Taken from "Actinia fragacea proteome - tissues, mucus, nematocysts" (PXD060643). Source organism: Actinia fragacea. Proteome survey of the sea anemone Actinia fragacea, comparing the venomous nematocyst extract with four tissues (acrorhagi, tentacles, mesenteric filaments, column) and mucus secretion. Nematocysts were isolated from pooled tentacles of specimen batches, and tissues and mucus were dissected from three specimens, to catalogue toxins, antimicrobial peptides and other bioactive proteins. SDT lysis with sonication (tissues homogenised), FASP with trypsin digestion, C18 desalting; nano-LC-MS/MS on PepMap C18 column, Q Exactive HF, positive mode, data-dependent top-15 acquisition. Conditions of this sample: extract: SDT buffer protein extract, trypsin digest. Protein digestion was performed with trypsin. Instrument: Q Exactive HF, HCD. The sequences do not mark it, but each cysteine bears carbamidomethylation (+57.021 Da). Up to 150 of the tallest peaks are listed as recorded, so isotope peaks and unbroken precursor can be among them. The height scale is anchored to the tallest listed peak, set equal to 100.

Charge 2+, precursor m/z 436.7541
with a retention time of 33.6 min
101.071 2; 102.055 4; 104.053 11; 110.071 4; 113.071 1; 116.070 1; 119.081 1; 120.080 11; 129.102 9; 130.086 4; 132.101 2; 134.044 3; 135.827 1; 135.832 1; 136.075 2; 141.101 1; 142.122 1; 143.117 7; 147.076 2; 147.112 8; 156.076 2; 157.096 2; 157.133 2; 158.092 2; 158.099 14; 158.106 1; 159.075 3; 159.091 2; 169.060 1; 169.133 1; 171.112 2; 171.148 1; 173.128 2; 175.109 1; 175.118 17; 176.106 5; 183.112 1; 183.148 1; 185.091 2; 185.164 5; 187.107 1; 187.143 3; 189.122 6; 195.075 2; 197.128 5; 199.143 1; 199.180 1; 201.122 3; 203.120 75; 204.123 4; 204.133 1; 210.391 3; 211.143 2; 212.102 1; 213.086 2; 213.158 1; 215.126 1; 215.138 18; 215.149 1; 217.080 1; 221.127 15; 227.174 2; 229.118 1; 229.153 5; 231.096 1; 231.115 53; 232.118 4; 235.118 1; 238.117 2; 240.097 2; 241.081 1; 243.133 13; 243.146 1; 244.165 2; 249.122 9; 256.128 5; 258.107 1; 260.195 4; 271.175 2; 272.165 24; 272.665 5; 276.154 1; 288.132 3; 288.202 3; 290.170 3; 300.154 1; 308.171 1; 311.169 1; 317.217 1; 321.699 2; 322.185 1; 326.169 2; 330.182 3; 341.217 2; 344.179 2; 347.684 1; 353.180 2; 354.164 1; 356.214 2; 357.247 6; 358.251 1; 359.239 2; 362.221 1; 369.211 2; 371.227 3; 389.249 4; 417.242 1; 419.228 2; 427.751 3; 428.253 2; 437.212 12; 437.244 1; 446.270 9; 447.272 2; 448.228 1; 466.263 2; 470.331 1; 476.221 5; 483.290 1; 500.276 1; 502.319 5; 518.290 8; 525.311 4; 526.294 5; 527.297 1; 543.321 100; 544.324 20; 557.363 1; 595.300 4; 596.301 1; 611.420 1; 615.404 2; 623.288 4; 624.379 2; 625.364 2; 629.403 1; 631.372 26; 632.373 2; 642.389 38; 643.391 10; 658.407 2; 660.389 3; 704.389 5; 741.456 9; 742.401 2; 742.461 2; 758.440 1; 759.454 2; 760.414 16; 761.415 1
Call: MVVPSALR
Estimated probability: 0.99
Next best: n/a
Molecular formula: C38H69N11O10S
Monoisotopic mass: 871.4950 Da
Mass error: -1.5 ppm
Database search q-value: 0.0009
From protein: Large ribosomal subunit protein uL13 (LOC116306645, A0A6P8IZI8)
Neutral mass: 871.494 Da
Peaks accounted for:
- y(1), 175.12
- y(2), 288.20
- y(3), 359.24
- y(4), 446.27
- y(5), 543.32
- y(5)²⁺, 272.17
- y(6), 642.39
- y(6)²⁺, 321.70
- y(7), 741.46
- b(2), 231.12
- b(3), 330.18
- y(1)-NH3, 158.09
- y(2)-NH3, 271.18
- y(4)-NH3²⁺, 215.13
- y(5)-H2O, 525.31
- y(5)-NH3, 526.29
- y(6)-H2O, 624.38
- y(6)-NH3, 625.36
- a(2), 203.12
- prec-H2O²⁺, 427.75
- internal-PS-CO, 157.10
- internal-SA, 159.08
- internal-VP-CO, 169.13
- internal-VV-CO, 171.15
- internal-PS, 185.09
- internal-VP, 197.13
- internal-VV, 199.14
- internal-PSA-H2O, 238.12
- internal-PSA, 256.13
- internal-PSAL, 369.21
- imm M, 104.05
- a(2) iso1, 204.12
- b(2) iso1, 232.12
- y(5)²⁺ iso1, 272.67
- prec-H2O²⁺ iso1, 428.25
- y(4) iso1, 447.27
- y(5)-NH3 iso1, 527.30
- y(5) iso1, 544.32
- y(6) iso1, 643.39
- y(7) iso1, 742.46